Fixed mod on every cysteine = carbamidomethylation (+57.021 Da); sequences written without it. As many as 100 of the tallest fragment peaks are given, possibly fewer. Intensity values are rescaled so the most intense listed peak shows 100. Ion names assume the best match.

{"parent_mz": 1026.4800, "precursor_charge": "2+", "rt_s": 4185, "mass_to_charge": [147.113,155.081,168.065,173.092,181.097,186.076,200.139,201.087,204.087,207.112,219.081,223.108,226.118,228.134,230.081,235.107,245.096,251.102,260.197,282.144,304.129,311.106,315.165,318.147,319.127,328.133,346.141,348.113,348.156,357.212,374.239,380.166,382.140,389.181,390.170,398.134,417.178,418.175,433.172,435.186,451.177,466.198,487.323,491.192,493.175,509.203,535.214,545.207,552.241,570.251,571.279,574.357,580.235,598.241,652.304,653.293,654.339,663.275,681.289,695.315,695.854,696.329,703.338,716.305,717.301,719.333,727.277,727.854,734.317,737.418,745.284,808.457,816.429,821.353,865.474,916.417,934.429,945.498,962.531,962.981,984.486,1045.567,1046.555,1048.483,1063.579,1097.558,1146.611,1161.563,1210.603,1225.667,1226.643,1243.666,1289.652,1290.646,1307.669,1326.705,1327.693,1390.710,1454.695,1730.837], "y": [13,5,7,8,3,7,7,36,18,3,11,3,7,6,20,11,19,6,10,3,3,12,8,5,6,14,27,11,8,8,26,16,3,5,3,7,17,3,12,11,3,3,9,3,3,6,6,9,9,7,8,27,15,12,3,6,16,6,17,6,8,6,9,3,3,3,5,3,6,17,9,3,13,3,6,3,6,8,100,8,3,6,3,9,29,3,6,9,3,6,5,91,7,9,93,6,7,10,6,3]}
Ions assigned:
147.113	y1 +K
260.197	y2 +I
374.239	y3 +N
487.323	y4 +I
574.357	y5 +S
737.418	y6 +Y
808.457	y7 +A
865.474	y8 +G
962.531	y9 +P
1063.579	y10 +T
1210.603	y11 +M(ox)
1307.669	y12 +P
654.339	y12 2+
1454.695	y13 +M(ox)
727.854	y13 2+
201.087	b2 +AE
348.156	b3 +F
435.186	b4 +S
745.284	b6 +YM(ox)
357.212	y3-NH3
945.498	y9-NH3
1045.567	y10-H2O
1046.555	y10-NH3
1146.611	y11-CH4SO
1243.666	y12-CH4SO
1289.652	y12-H2O
1290.646	y12-NH3
1390.710	y13-CH4SO
695.854	y13-CH4SO 2+
719.333	y13-NH3 2+
417.178	b4-H2O
580.235	b5-H2O
681.289	b6-CH4SO
727.277	b6-H2O
173.092	a2
155.081	int(PG)
200.139	int(IN-CO)
207.112	int(FS-CO)
223.108	int(SY-CO)
226.118	int(PGA)
228.134	int(IN)
235.107	int(FS)
245.096	int(M(ox)P)
251.102	int(SY)
311.106	int(YM(ox))
315.165	int(SIN)
328.133	int(PM(ox)T-H2O)
346.141	int(PM(ox)T)
389.181	int(PGAY)
493.175	int(M(ox)PM(ox)T)
545.207	int(FSYM(ox))
Potential peptides:
1. AEFSYM(ox)PM(ox)TPGAYSINIK [0.99]
Molecular formula: C92H138N20O29S2
Calculated mass: 2050.9380 Da
Bond coverage: 16 of 17
Protein: Filamin-A (DPMN_032751, A0A9D4RKE0)
Observed mass: 2050.945 Da
Order not shown by the fragments: A1-E2

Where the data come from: The biological source of the sample is Dreissena polymorpha. Hemolymph centrifuged into hemocytes (Tri-reagent extraction) and plasma (acetone precipitation); short SDS-PAGE migration, single band, trypsin digestion; nanoLC C18 90 min gradient, Q Exactive HF data-dependent Top20, spectral counting. The proteins had been digested by trypsin. The measurements were made on Q Exactive HF.